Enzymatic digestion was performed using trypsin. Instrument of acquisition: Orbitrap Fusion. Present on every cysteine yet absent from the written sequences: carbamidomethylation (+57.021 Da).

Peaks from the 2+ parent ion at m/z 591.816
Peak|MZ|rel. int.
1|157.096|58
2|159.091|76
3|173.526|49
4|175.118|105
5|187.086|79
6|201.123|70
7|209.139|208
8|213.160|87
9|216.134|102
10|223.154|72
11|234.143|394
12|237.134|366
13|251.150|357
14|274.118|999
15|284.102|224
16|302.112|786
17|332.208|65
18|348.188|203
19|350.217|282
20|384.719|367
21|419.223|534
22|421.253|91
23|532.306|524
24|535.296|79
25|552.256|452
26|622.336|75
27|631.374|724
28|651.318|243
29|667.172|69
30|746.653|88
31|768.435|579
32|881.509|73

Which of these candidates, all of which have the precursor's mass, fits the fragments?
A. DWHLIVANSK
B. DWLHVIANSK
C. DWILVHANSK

Choose B, DWLHVIANSK.

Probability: 99%
Peak labels: 159.091 Imm-W | 209.139 int HV-CO | 213.160 int VI | 216.134 y2-H2O | 223.154 int LH-CO | 234.143 y2 | 237.134 int HV | 251.150 int LH | 274.118 a2 | 284.102 b2-H2O | 302.112 b2 | 348.188 y3 | 350.217 int LHV | 384.719 y7++ | 419.223 y4 | 421.253 int HVIA | 532.306 y5 | 552.256 b4 | 631.374 y6 | 651.318 b5 | 768.435 y7 | 881.509 y8